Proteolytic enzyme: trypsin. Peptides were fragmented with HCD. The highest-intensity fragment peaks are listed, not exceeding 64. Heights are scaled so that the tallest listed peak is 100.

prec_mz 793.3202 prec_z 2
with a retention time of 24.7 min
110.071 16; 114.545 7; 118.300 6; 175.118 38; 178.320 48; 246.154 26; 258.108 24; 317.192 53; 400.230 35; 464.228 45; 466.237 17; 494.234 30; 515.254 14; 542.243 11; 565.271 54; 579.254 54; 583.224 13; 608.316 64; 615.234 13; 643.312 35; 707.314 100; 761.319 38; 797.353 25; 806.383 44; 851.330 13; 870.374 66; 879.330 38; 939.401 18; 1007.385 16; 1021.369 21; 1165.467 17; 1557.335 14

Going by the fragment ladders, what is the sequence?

The precursor sits at m/z 793.3202 with charge 2+, so the neutral mass is 1584.626 Da.

y ladder, starting at 19.018 for water plus a proton, read from the C-terminus:
y1 175.118: +156.100 = R
y2 246.154: +71.036 = A
y3 317.192: +71.038 = A
y4 464.228: +147.036 = M(+15.99)
y5 579.254: +115.026 = D
y6 707.314: +128.060 = Q
y7 870.374: +163.060 = Y
y8 1021.369: +150.995 = C(+47.98)
Delta mass, final y ion to intact peptide (MH+): 564.26 = residues not identified by this step

In the b series, reading runs from the N-terminus and begins at a proton (1.007):
b? 258.108: +257.101 = maybe A + W, or E + Q; order not shown
b? 494.234: +236.126 = maybe H + V; order not shown
b? 565.271: +71.037 = A
b? 879.330: +314.059 = residues not identified by this step
b? 1007.385: +128.055 = Q

These singly charged ions give only part of the sequence: (257.101 Da)(236.126 Da)AC(+47.98)YQDM(+15.99)AAR.

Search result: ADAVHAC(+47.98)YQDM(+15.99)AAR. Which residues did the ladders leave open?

257.101 Da is ADA, whose residues add up to 257.101.
236.126 Da is VH, whose residues add up to 236.127.
Peptide mass: 1584.630 Da (calculated).

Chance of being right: 0.90
Peak assignments: 175.118 [y1 +R]; 246.154 [y2 +A]; 317.192 [y3 +A]; 464.228 [y4 +M(+15.99)]; 579.254 [y5 +D]; 707.314 [y6 +Q]; 870.374 [y7 +Y]; 1021.369 [y8 +C(+47.98)]; 615.234 [y10(2+) +HA]; 258.108 [b3 +ADA]; 494.234 [b5 +VH]; 565.271 [b6 +A]; 879.330 [b8 +C(+47.98)Y]; 1007.385 [b9 +Q]; 400.230 [y4-64]; 515.254 [y5-64]; 643.312 [y6-64]; 1165.467 [y10-64]; 466.237 [a5]; 851.330 [a8]; 761.319 [p-64(2+)]; 110.071 [Imm-H]